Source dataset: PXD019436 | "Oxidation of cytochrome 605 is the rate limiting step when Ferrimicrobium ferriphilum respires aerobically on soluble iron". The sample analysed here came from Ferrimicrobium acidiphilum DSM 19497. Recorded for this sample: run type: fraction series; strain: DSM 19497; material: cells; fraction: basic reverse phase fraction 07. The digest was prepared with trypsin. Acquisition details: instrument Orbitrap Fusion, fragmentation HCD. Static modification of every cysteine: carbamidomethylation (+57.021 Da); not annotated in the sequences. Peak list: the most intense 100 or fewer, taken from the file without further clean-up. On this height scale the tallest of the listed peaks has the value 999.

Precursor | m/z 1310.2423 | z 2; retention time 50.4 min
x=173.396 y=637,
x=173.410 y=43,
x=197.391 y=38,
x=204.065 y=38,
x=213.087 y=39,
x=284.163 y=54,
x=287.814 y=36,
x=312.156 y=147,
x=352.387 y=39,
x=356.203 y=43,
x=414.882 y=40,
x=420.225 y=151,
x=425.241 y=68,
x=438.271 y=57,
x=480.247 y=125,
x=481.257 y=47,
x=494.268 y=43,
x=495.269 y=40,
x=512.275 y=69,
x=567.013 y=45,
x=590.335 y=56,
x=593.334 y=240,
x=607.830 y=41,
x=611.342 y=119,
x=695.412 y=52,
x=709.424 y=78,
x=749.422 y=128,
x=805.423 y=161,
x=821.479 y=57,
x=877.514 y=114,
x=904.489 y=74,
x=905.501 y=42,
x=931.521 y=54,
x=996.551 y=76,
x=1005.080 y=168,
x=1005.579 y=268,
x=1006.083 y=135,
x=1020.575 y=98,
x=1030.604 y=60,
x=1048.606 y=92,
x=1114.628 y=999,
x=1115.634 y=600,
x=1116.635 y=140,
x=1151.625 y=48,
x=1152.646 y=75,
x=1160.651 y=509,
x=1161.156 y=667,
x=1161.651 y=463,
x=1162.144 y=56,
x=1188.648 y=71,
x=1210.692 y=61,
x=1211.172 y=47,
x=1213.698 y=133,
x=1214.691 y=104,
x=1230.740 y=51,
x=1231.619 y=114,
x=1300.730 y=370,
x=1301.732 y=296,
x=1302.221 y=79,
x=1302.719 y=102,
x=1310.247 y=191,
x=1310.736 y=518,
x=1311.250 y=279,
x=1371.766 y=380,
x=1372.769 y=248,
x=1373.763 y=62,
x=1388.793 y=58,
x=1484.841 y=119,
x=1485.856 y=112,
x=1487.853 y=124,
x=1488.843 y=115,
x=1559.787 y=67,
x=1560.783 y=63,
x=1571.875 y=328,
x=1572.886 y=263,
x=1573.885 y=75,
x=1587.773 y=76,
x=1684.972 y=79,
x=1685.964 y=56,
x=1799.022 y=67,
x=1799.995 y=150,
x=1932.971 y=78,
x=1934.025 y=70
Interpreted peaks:
420.225 y3 +WSK
590.335 y5 +AV
805.423 y7 +SQ
904.489 y8 +V
1114.628 y10 +PI
1213.698 y11 +V
1300.730 y12 +S
1371.766 y13 +A
1484.841 y14 +L
1571.875 y15 +S
1684.972 y16 +L
1799.022 y17 +N
1005.080 y19++ +PL
1160.651 y22++ +PDV
512.275 b5
611.342 b6 +V
821.479 b8 +PL
1048.606 b10 +NL
494.268 b5-H2O
593.334 b6-H2O
1030.604 b10-H2O
1388.793 b14-H2O
1487.853 b15-H2O
1310.247 prec++
213.087 PD internal
284.163 SVP internal
312.156 VPD internal
425.241 DVPL internal
438.271 PLNL internal
1005.579 y19++ isotope
1006.083 y19++ 2nd isotope
1115.634 y10 isotope
1116.635 y10 2nd isotope
1161.156 y22++ isotope
1161.651 y22++ 2nd isotope
1162.144 y22++ 3rd isotope
1214.691 y11 isotope
1301.732 y12 isotope
1372.769 y13 isotope
1373.763 y13 2nd isotope
1485.856 y14 isotope
1572.886 y15 isotope
1573.885 y15 2nd isotope
1685.964 y16 isotope
Interpretation: LSVPDVPLNLSLASVPIVSQAVWSK
Confidence: near certain, 99%
Modified residues: none; Formula: C121H199N29O35; Monoisotopic mass: 2618.4683 Da; Backbone bonds with an ion: 15 of 24; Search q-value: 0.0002; Taxon: Ferrimicrobium acidiphilum